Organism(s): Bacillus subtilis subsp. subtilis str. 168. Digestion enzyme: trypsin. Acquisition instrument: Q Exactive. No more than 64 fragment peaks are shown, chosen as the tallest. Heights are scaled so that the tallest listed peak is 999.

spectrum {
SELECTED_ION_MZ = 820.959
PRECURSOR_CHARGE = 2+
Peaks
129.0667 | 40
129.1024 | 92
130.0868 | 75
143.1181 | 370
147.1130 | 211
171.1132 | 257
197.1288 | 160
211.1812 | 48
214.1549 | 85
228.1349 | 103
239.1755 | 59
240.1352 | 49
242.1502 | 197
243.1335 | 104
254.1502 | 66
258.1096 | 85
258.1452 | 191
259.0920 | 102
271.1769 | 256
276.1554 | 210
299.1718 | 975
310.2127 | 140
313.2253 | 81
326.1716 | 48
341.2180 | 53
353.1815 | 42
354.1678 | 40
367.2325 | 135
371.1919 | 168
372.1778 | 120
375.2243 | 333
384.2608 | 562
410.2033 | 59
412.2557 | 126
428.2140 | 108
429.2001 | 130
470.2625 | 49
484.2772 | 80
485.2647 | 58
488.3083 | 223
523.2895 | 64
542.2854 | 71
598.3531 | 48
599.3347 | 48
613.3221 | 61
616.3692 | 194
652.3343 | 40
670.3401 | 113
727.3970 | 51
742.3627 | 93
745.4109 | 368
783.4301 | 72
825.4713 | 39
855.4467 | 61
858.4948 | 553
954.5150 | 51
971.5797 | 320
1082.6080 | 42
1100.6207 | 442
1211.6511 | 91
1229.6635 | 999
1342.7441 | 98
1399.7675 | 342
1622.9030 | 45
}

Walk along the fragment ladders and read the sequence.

Precursor (2+) at m/z 820.959: neutral mass 1639.903 Da.

The y series goes from the C-terminus, and its starting value is water plus a proton (19.018):
y1 147.1130: +128.0952 = K
y2 276.1554: +129.0424 = E
y3 375.2243: +99.0689 = V
y4 488.3083: +113.0840 = L/I
y5 616.3692: +128.0609 = Q
y6 745.4109: +129.0417 = E
y7 858.4948: +113.0839 = L/I
y8 971.5797: +113.0849 = L/I
y9 1100.6207: +129.0410 = E
y10 1229.6635: +129.0428 = E
y11 1342.7441: +113.0806 = L/I
y12 1399.7675: +57.0234 = G
Taking the last y ion from MH+ leaves 241.14 = a gap (could be L/I + Q, in either order)

b series | from N-terminus | start H+ (1.007):
b(n) 129.0667: +128.0594 = a gap (could be Q, or A + G, in either order)
b(n) 242.1502: +113.0835 = L/I
b(n) 299.1718: +57.0216 = G
b(n) 412.2557: +113.0839 = L/I
b(n) 670.3401: +258.0844 = perhaps E + E
b(n) 783.4301: +113.0900 = L/I

Combined: [128.0594]LGLEELLEQLVEK. These steps give only the mass of each gap. L = Leu or Ile.

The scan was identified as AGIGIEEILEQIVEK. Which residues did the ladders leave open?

Gap 128.0594 -> AG (128.059)
The peptide's calculated mass is 1639.903 Da.

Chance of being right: 0.99
Peak labels: b2 (129.0667) | y1-H2O (129.1024) | y1-NH3 (130.0868) | GI-CO internal (143.1181) | y1 (147.1130) | GI internal (171.1132) | a3 (214.1549) | GIG internal (228.1349) | b3 (242.1502) | IE internal (243.1335) | EQ internal (258.1096) | y2-H2O (258.1452) | EE internal (259.0920) | a4 (271.1769) | y2 (276.1554) | b4 (299.1718) | QIV internal (341.2180) | LEQ-H2O internal (353.1815) | IEE-H2O internal (354.1678) | LEQ internal (371.1919) | IEE internal (372.1778) | y3 (375.2243) | a5 (384.2608) | b5 (412.2557) | GIEE internal (429.2001) | EQIV internal (470.2625) | ILEQ internal (484.2772) | IEEI internal (485.2647) | y4 (488.3083) | b6-H2O (523.2895) | y5-H2O (598.3531) | y5-NH3 (599.3347) | y5 (616.3692) | b7-H2O (652.3343) | b7 (670.3401) | y6-H2O (727.3970) | y6 (745.4109) | b8 (783.4301) | y7 (858.4948) | y8 (971.5797) | y9-H2O (1082.6080) | y9 (1100.6207) | y10-H2O (1211.6511) | y10 (1229.6635) | y11 (1342.7441) | y12 (1399.7675)